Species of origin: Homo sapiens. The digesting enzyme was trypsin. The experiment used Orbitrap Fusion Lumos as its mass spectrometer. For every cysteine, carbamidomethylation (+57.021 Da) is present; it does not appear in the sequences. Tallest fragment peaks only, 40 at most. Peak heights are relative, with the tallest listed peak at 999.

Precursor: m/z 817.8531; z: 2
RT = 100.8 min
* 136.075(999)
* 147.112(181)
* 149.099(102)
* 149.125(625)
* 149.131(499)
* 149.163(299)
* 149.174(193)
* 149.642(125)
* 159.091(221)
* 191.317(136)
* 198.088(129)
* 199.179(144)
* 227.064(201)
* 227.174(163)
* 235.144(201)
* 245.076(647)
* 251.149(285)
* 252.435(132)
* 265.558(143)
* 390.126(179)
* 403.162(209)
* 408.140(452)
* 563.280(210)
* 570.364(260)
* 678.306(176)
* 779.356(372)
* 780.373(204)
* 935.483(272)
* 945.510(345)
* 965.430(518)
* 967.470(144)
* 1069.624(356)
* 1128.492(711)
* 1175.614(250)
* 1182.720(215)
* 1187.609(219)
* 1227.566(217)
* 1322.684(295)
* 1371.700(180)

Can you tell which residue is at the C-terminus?
Lysine, K.

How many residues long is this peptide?
Peptide length = 12 residues.

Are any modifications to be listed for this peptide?
No.

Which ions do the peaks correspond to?
147.11 = y1+ +K | 563.28 = y4+ +WET | 678.31 = y5+ +D | 779.36 = y6+ +T | 965.43 = y7+ +W | 1128.49 = y8+ +Y | 1227.57 = y9+ +V | 245.08 = b2+ +ED | 408.14 = b3+ +Y | 227.06 = b2-H2O+ | 390.13 = b3-H2O+ | 403.16 = internal-WTD | 136.08 = imm Y | 159.09 = imm W

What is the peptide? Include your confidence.
- EDYVYWTDWETK 0.99

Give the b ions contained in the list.
b2 and b3.